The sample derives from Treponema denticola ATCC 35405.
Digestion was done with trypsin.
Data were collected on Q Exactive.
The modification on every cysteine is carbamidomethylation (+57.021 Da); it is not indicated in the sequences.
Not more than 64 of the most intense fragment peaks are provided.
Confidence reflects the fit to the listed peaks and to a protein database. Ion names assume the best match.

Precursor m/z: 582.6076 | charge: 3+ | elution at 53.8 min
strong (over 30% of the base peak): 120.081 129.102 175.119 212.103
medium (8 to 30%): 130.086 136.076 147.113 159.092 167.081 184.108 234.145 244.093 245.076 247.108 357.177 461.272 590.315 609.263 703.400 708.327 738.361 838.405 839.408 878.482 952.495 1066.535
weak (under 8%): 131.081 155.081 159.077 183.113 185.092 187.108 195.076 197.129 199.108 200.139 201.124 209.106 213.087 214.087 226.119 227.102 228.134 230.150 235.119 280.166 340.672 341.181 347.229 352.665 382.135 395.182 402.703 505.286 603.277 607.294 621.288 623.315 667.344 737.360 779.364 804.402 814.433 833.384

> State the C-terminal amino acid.
Lysine, i.e. K.

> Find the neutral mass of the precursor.
Result 1744.801 Da; calc: (m/z − 1.00728) × 3.

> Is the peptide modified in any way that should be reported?
Yes. To be listed: oxidation on M6 and oxidation on M7.

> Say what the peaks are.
{"147.113": "y1 +K", "234.145": "y2 +S", "347.229": "y3 +L", "461.272": "y4 +N", "590.315": "y5 +E", "703.400": "y6 +L", "230.150": "b2 +TK", "621.288": "b5 +DEF", "129.102": "y1-H2O", "130.086": "y1-NH3", "814.433": "y7-NH3", "603.277": "b5-H2O", "357.177": "internal-LEN", "120.081": "imm. F"}

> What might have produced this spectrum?
1. TKDEFM[Oxidation]M[Oxidation]QLENLSK (99%)

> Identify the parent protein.
Lipoprotein (TDE_2188, Q73KM9), residues 498 to 511.